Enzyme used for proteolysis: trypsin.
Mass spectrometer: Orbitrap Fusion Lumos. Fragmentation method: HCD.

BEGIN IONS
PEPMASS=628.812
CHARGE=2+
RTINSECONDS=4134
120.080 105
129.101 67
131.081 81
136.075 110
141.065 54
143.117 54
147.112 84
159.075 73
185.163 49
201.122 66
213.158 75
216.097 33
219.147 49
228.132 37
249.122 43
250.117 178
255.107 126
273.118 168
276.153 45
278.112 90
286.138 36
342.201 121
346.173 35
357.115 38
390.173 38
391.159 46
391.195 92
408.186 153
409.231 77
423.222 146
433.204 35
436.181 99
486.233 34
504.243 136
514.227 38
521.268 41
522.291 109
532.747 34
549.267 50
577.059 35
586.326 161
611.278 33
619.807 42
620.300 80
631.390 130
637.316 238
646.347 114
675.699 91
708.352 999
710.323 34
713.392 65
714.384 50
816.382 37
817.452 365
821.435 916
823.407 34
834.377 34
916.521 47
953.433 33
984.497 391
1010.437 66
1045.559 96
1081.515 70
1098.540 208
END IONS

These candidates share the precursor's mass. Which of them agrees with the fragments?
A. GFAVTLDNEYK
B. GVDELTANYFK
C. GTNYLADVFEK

Select C (GTNYLADVFEK). Per candidate, the matched b and y ions number 2 for A, 1 for B and 14 for C.

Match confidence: very strong
Labelled peaks: imm F 120.080, y1-H2O+ 129.101, a2+ 131.081, imm Y 136.075, b2-H2O+ 141.065, y1+ 147.112, b2+ 159.075, int TN 216.097, int NY-CO 250.117, b3-H2O+ 255.107, b3+ 273.118, y2+ 276.153, int NY 278.112, int ADV 286.138, int NYL 391.195, a4+ 408.186, y3+ 423.222, int ADVF 433.204, b4+ 436.181, a5+ 521.268, y4+ 522.291, b5+ 549.267, parent-H2O++ 619.807, b6+ 620.300, y5+ 637.316, y6+ 708.352, b8-H2O+ 816.382, y7+ 821.435, y8+ 984.497, y9-NH3+ 1081.515, y9+ 1098.540
Further peaks fit a co-eluting peptide: VLEVPPVVYSR (2+, m/z 629.36): b2+ 213.158, b3+ 342.201, y7+ 817.452, y8+ 916.521, y9+ 1045.559